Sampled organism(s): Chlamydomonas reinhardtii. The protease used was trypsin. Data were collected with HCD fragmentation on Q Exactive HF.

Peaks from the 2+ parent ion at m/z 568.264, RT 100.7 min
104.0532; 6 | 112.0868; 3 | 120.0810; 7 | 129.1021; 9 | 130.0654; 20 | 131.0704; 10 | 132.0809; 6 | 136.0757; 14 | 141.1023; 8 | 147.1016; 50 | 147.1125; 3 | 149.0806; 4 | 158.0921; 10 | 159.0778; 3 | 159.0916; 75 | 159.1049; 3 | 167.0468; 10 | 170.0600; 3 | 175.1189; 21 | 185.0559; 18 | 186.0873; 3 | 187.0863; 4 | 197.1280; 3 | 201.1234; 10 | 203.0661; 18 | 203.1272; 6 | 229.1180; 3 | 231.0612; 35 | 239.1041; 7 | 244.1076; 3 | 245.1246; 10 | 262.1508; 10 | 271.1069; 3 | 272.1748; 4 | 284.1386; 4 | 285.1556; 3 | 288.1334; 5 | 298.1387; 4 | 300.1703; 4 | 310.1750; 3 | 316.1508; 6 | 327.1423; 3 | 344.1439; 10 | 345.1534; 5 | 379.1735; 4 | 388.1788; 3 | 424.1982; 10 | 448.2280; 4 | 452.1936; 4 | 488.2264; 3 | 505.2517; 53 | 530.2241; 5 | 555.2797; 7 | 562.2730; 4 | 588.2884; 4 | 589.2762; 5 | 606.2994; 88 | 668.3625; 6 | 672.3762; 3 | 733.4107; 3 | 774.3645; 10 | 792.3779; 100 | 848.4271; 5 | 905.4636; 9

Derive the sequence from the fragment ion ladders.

With m/z 568.264 and charge 2+, the precursor has a neutral mass of 1134.513 Da.

y series, read from the C-terminus, beginning at water plus a proton (19.018):
y1 175.1189: +156.1011 = R
y2 262.1508: +87.0319 = S
y3 448.2280: +186.0772 = W
y4 505.2517: +57.0237 = G
y5 606.2994: +101.0477 = T
y6 792.3779: +186.0785 = W
y7 905.4636: +113.0857 = L/I
End of the y ladder to MH+: 230.06 = a gap consistent with D + D

b ions read from the N-terminal end; the starting point is a proton (1.007):
b2 231.0612: +230.0539 = a gap consistent with D + D
b3 344.1439: +113.0827 = L/I
b4 530.2241: +186.0802 = W

These steps get as far as [gap 230.0539]LWTGWSR, leaving the gaps open. Mass does not tell L from I, so L stands for either.

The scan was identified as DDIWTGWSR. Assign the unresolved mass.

DD accounts for the 230.0539 gap (calc. 230.054).
Calculated mass 1134.509 Da; observed 1134.513 Da.

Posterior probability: 99%
Ion assignments:
- Imm-R-NH3, 112.0868
- y1-NH3, 158.0921
- int(TG), 159.0778
- Imm-W, 159.0916
- y1, 175.1189
- int(DI-CO), 201.1234
- a2, 203.0661
- int(DI), 229.1180
- b2, 231.0612
- int(GW), 244.1076
- y2-NH3, 245.1246
- y2, 262.1508
- int(IW-CO), 272.1748
- int(WT), 288.1334
- int(IW), 300.1703
- a3, 316.1508
- int(WTG-H2O), 327.1423
- b3, 344.1439
- int(WTG), 345.1534
- y6-NH3²⁺, 388.1788
- y3, 448.2280
- y4-NH3, 488.2264
- y4, 505.2517
- b4, 530.2241
- y5-H2O, 588.2884
- y5-NH3, 589.2762
- y5, 606.2994
- y6-H2O, 774.3645
- y6, 792.3779
- y7, 905.4636